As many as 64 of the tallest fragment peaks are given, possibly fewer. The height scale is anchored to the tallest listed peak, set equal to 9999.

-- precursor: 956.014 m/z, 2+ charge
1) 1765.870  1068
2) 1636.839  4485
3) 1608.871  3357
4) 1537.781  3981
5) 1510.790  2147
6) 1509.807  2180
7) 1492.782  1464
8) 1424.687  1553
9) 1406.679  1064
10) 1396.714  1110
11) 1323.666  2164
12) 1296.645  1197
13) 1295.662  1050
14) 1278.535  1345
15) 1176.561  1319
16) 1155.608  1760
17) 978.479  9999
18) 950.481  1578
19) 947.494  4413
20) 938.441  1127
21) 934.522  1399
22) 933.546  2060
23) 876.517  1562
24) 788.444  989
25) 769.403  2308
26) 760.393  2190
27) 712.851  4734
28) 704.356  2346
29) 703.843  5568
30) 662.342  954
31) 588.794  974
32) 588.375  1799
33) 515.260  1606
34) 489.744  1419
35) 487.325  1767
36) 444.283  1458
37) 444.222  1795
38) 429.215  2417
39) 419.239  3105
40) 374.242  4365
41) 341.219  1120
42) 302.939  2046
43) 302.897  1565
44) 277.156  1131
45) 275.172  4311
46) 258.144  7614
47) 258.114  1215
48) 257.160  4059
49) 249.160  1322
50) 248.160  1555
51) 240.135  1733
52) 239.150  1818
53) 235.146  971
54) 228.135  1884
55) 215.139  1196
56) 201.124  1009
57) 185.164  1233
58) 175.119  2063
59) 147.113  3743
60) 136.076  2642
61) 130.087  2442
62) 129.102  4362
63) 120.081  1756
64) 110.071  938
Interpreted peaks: 147.113 (y1), 275.172 (y2), 374.242 (y3), 487.325 (y4), 588.375 (y5), 933.546 (y8), 1492.782 (y14), 419.239 (b3), 978.479 (b9), 489.744 (b9^2), 1176.561 (b11), 588.794 (b11^2), 1323.666 (b12), 1424.687 (b13), 712.851 (b13^2), 1537.781 (b14), 769.403 (b14^2), 1636.839 (b15), 129.102 (y1-H2O), 130.087 (y1-NH3), 257.160 (y2-H2O), 258.144 (y2-NH3), 1406.679 (b13-H2O), 703.843 (b13-H2O^2), 760.393 (b14-H2O^2), 235.146 (a2), 950.481 (a9), 1295.662 (a12), 947.494 (precursor-NH3^2), 215.139 (internal TL), 228.135 (internal VQ), 341.219 (internal LVQ), 120.081 (imm. F), 136.076 (imm. Y)
Proposed sequence: YVRPGGGYQPTFTLVQK, confident
Backbone bonds with an ion: 8 of 16 | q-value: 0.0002 | Taxon: Homo sapiens | Residues the ladder does not order: Y1-R3, P4-Q9, P10-T11

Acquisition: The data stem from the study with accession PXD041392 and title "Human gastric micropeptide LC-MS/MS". Source species: Homo sapiens. The sample: extract: 3-10 kDa ultrafiltration fraction. Digested with trypsin. The mass spectrometer used was Orbitrap Fusion Lumos, with HCD as the fragmentation method.